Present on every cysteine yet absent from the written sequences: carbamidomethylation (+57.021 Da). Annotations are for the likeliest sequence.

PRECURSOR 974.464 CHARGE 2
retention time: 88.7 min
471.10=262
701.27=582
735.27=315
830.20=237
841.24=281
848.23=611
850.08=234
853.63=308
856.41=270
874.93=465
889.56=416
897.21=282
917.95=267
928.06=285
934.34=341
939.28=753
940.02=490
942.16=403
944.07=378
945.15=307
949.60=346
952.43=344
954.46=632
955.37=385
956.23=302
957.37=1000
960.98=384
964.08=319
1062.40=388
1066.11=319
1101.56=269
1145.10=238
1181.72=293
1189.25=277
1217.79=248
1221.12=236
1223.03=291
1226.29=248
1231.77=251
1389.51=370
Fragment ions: y4 (471.10), y6 (701.27), y7 (848.23), y9 (1062.40), y7-H2O (830.20)
Match: GFVQQYYTLFDDPAQR
Confidence in the match: fairly high, 90%
PTMs: none; Theoretical neutral mass: 1946.9163 Da; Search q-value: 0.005; Measured neutral mass: 1946.913 Da; Residues the ladder does not order: G1-Y7, T8-L9, P13-R16

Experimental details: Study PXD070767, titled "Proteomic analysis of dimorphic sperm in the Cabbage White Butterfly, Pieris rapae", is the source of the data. Sample origin: Pieris rapae rapae. Recorded for this sample: health: wild-caught adult male. The peptides result from digestion with trypsin. Data were collected with CID fragmentation on Orbitrap Fusion Lumos. Fragment m/z values are accurate only to about 0.5.